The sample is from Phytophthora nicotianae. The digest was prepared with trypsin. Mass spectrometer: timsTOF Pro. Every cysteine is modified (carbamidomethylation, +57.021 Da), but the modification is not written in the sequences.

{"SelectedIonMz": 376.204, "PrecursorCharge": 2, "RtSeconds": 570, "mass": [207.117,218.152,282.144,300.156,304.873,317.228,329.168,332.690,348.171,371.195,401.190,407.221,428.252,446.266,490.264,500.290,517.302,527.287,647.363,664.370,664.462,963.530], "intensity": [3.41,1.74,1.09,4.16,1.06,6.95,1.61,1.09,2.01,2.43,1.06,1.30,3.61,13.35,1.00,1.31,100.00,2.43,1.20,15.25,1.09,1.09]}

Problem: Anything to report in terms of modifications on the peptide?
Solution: No.

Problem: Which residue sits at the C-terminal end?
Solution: Lysine, K.

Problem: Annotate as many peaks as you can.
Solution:
a2 207.117
y2 218.152
AEV internal 300.156
y6^2 332.690
AEVA internal 371.195
y4-18 428.252
y4 446.266
y5 517.302
y6 664.370

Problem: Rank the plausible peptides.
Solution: SFAEVAK
Confidence: 0.99
Not ruled out: none

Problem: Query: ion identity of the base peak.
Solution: Assignment for m/z 517.302: y5, i.e. the last 5 residues (AEVAK), charge 1+.

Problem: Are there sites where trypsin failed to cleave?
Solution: No missed sites.

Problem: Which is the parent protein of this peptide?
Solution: Eukaryotic translation initiation factor 2-alpha kinase 4 (AM588_10007960, A0A0W8DKG6), residues 227 to 233 (shared; other genes: 7).

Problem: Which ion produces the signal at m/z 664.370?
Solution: That peak, m/z 664.370, is y6: the last 6 residues (FAEVAK), charge 1+.